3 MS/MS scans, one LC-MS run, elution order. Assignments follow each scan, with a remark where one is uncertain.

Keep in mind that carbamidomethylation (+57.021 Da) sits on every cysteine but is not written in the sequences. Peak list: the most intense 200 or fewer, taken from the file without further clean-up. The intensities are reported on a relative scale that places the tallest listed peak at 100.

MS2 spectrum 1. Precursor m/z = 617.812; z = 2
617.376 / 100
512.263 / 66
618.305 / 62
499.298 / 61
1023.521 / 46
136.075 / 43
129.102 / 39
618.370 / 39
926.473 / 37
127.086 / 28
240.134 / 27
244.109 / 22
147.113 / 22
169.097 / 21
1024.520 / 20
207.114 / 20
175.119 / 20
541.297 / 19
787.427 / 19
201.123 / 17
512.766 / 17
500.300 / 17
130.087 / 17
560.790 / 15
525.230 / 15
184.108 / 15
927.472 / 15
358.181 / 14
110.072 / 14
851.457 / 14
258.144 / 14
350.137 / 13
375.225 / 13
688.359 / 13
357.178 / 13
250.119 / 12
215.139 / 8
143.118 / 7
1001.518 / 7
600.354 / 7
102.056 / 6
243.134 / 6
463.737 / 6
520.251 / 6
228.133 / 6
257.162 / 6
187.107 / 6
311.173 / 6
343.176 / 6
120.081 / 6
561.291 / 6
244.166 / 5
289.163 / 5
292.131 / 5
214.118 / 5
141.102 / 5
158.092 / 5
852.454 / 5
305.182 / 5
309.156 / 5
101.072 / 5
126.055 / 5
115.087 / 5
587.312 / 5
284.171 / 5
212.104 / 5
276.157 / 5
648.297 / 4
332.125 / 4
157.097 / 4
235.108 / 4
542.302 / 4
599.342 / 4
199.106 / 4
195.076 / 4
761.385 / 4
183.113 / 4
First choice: NPPPNTDPNLR
Match probability: 0.85
From protein: Far upstream element (FUSE) binding protein 3 (Fubp3, Q3TIX6); Residues the ladder does not order: P4-N5, T6-D7, P8-L10
Peak identities: y1 at 175.119; y4 at 499.298; y8 at 926.473; y8²⁺ at 463.737; y9 at 1023.521; y9²⁺ at 512.263; y10²⁺ at 560.790; b2 at 212.104; b3 at 309.156; b5 at 520.251; y1-NH3 at 158.092; b2-NH3 at 195.076; b3-NH3 at 292.131; a2 at 184.108; internal-PPNTD at 525.230; y4 M+1 at 500.300; y9²⁺ M+1 at 512.766; y10²⁺ M+1 at 561.291; y8 M+1 at 927.472; y9 M+1 at 1024.520

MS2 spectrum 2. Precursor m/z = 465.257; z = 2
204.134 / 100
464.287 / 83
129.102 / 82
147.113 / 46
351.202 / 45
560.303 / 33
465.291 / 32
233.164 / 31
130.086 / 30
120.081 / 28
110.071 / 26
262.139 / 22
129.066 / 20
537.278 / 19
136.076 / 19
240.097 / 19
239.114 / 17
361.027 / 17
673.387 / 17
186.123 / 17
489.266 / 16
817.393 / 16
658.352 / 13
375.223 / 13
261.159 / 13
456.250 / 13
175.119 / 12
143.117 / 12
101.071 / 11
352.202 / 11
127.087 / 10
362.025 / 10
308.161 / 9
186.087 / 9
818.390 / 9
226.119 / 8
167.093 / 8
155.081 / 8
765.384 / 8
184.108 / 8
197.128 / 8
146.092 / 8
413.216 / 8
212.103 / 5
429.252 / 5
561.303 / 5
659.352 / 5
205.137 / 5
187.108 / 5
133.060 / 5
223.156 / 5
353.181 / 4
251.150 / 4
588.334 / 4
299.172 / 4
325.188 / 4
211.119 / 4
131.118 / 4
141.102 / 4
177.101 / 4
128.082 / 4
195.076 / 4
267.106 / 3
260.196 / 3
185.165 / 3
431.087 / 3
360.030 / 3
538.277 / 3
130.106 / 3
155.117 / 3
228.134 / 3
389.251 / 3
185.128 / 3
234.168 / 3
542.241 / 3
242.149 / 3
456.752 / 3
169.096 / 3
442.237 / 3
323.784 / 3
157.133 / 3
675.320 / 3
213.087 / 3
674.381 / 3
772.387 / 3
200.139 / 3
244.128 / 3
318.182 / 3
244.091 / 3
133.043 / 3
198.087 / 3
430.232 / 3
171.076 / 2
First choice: QQIANLDK
Match probability: 0.98
From protein: Ubiquitin carboxyl-terminal hydrolase 39 (Usp39, Q3TIX9); Residues the ladder does not order: none
Peak identities: y1 at 147.113; y2 at 262.139; y3 at 375.223; y4 at 489.266; y5 at 560.303; y6 at 673.387; y1-H2O at 129.102; y1-NH3 at 130.086; y2-H2O at 244.128; b2-H2O at 239.114; b2-NH3 at 240.097; b3-NH3 at 353.181; b5-H2O at 537.278; b7-H2O at 765.384; a1 at 101.071; precursor-H2O²⁺ at 456.250; internal-IAN at 299.172; y1-H2O M+1 at 130.106; precursor-H2O²⁺ M+1 at 456.752; b5-H2O M+1 at 538.277; y5 M+1 at 561.303

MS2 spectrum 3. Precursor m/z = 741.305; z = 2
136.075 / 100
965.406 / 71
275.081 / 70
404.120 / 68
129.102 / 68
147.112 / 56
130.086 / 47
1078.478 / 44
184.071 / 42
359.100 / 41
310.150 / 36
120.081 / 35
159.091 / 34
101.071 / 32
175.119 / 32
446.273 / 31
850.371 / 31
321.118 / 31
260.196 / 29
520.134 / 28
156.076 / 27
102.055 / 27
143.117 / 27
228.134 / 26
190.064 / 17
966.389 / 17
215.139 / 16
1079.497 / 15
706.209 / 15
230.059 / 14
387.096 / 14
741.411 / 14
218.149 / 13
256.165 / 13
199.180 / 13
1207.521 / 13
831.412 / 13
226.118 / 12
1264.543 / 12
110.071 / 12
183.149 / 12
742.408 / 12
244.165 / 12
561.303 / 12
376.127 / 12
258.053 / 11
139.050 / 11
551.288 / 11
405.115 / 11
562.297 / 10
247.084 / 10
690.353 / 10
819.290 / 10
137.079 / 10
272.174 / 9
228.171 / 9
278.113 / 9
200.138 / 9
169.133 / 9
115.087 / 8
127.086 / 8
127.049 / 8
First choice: no confident match

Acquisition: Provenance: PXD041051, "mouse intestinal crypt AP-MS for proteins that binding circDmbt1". The sample was prepared from Mus musculus. Recorded for this sample: material: intestinal crypt protein extract; treatment: circDmbt1 RNA probe pull-down; extract: biotin RNA probe pull-down eluate. Proteins were proteolysed with trypsin. Setup: Q Exactive, HCD.